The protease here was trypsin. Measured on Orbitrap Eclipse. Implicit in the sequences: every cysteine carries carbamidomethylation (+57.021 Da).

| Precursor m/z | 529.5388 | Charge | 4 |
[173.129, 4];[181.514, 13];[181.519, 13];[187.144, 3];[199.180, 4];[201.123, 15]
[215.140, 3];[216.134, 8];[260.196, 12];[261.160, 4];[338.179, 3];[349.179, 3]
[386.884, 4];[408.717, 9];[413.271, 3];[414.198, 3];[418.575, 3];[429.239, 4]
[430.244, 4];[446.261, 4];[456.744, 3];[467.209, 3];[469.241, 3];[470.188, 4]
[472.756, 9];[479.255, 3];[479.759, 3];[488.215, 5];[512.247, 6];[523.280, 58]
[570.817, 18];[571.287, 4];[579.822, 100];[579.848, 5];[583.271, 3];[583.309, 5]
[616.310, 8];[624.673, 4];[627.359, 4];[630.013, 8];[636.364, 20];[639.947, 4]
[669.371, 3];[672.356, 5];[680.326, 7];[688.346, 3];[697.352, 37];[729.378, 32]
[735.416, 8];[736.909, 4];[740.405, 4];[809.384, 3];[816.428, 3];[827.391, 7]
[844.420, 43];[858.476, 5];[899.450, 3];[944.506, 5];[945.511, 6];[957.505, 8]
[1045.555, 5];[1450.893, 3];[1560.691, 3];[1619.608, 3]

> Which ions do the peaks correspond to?
y2 = 260.196; y4 = 446.261; y6 = 672.356; y7 = 729.378; y8++ = 429.239; y9 = 944.506; y9++ = 472.756; y10 = 1045.555; y10++ = 523.280; y11++ = 579.822; y11+++ = 386.884; y12++ = 636.364; b5 = 583.309; b6 = 697.352; b6++ = 349.179; b7 = 844.420; b8 = 957.505; b8++ = 479.255; y11-H2O++ = 570.817; y12-H2O++ = 627.359; b6-NH3 = 680.326; b7-NH3 = 827.391; b7-NH3++ = 414.198; a2 = 201.123; a7 = 816.428; internal-LT-CO = 187.144; internal-LT = 215.140; internal-SK = 216.134; internal-FL = 261.160; internal-KPEN = 469.241; internal-PENF = 488.215; b8++ isotope = 479.759; y9 isotope = 945.511

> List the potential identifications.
{"DLKPENFLLTSKGPEGELK": "99%"}

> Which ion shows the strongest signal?
It is y11++ at m/z 579.822: the last 11 residues (LTSKGPEGELK), charge 2+.

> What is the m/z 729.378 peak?
The peak at m/z 729.378 comes from y7, that is, the last 7 residues (GPEGELK), charge 1+.